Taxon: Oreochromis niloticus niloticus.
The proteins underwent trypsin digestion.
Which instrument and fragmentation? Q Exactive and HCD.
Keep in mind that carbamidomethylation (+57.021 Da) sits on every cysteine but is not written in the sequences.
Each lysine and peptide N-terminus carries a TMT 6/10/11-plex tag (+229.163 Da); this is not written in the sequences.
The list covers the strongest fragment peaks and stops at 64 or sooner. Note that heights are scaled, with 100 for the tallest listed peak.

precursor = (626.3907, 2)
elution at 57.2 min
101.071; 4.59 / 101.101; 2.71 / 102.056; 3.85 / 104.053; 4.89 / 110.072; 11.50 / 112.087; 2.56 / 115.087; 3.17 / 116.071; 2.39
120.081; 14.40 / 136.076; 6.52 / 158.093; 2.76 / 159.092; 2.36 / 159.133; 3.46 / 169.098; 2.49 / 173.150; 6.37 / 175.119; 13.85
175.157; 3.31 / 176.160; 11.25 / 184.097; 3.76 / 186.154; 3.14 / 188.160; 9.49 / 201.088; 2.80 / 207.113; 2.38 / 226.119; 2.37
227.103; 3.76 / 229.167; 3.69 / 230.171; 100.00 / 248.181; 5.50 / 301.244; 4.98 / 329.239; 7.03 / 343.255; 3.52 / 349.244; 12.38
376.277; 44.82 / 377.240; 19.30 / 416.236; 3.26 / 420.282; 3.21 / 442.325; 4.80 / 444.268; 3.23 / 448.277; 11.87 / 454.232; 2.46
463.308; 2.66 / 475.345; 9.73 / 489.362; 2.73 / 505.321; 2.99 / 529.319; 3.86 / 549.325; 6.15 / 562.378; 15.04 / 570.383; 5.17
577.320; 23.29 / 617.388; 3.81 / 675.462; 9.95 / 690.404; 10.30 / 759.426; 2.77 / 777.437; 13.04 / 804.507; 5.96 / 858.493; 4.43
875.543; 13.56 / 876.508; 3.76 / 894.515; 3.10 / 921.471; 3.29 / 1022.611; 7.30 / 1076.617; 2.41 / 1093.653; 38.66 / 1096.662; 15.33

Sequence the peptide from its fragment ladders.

The 2+ precursor ion, m/z 626.3907, has neutral mass 1250.767 Da.

The y-ion series, read from the C-terminus, with a start of 19.018 (water plus a proton):
y1 376.277: +357.259 = K(+229.16)
y2 475.345: +99.068 = V
y3 562.378: +87.033 = S
y4 675.462: +113.084 = L/I
y5 804.507: +129.045 = E
y6 875.543: +71.036 = A
The whole peptide (MH+) lies 376.23 above the last y ion, matching F with the terminal +229.16

b ions read from the N-terminal end; the starting point is a proton (1.007):
b1 377.240: +376.233 = F with the terminal +229.16
b2 448.277: +71.037 = A
b3 577.320: +129.043 = E
b4 690.404: +113.084 = L/I
b5 777.437: +87.033 = S
b6 876.508: +99.071 = V
Remaining mass between the last b ion and MH+ - H2O: 357.26 = K(+229.16)

The match is FAELSVK (calculated mass 1250.764 Da). The ladders do not distinguish L from I.

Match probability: 99%
Matched peaks:
- imm(E), 102.056
- imm(F), 120.081
- intact tag, 230.171
- a1, 349.244
- y1, 376.277
- b1, 377.240
- a2, 420.282
- b2, 448.277
- y2, 475.345
- a3, 549.325
- y3, 562.378
- b3, 577.320
- parent-H2O^2, 617.388
- y4, 675.462
- b4, 690.404
- b5-H2O, 759.426
- b5, 777.437
- y5, 804.507
- b6-H2O, 858.493
- y6, 875.543
- b6, 876.508